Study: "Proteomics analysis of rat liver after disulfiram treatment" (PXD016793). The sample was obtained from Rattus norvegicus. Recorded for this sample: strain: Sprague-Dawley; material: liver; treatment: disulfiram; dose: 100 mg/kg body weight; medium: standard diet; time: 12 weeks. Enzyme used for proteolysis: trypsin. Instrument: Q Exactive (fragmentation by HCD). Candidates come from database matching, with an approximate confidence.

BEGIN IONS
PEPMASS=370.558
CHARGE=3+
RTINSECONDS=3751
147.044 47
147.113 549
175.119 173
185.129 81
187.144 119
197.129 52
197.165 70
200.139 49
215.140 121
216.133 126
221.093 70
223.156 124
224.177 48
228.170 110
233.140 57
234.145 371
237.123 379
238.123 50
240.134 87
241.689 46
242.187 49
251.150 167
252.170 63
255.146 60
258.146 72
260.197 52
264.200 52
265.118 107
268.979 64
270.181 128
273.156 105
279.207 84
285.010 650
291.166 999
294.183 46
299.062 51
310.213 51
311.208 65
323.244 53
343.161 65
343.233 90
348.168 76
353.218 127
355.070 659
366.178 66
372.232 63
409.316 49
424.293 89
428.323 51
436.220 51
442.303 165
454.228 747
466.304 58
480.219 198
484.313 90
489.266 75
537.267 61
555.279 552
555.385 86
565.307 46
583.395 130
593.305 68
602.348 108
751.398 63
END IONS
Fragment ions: 147.113 = y1 | 187.144 = int LT-CO | 197.129 = int LT-H2O | 215.140 = int LT | 216.133 = y2-H2O | 221.093 = int YG | 228.170 = b2 | 234.145 = y2 | 237.123 = int TY-CO | 242.187 = int KL | 265.118 = int TY | 273.156 = y3-H2O | 291.166 = y3 | 323.244 = b3-H2O | 343.233 = int KLT | 424.293 = b4-H2O | 436.220 = y4-H2O | 442.303 = b4 | 454.228 = y4 | 537.267 = y5-H2O | 555.279 = y5 | 555.385 = b5 | 751.398 = y7-H2O
Possible identities:
1) VKLTITYGSK | confident
PTMs: none
Backbone bonds with an ion: 7 of 9
Protein match: Fatty acid-binding protein, liver (Fabp1, P02692)
Protein positions: 48-57
Observed mass: 1108.652 Da
Stretches of unproven order: V1-K2, L3-T4